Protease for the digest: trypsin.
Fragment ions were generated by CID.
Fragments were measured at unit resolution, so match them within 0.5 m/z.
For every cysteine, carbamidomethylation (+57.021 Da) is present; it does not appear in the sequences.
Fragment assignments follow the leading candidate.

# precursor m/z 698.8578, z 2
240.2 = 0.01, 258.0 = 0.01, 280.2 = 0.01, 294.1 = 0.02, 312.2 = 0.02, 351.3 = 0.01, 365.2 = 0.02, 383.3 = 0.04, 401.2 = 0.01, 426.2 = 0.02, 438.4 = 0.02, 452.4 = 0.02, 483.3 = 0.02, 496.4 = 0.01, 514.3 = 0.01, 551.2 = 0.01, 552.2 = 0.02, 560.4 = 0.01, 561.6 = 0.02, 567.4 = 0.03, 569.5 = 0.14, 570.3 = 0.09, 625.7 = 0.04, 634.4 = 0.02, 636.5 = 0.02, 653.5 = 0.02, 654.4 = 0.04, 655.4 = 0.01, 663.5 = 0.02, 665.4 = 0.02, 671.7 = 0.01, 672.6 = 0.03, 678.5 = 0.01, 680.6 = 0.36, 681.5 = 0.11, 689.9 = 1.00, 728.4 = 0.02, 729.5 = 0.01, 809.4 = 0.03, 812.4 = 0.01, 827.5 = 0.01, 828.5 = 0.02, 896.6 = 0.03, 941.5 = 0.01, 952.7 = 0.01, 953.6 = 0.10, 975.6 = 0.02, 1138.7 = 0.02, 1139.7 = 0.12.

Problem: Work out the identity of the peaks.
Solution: 426.2 b3-H2O; 438.4 y3; 561.6 y9-H2O++; 567.4 y4; 634.4 y10++; 689.9 prec-H2O++; 809.4 y6; 896.6 y7; 953.6 y8; 1139.7 y9

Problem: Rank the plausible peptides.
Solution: EQWGSLEEFK(+8.01)K(+8.01)
Confidence: 0.99
Other candidates: none

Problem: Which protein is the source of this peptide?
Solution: Superoxide dismutase [Mn/Fe] 1 (sodA, P0A0J1), residues 104 to 114.

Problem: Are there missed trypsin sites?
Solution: Missed sites: 0.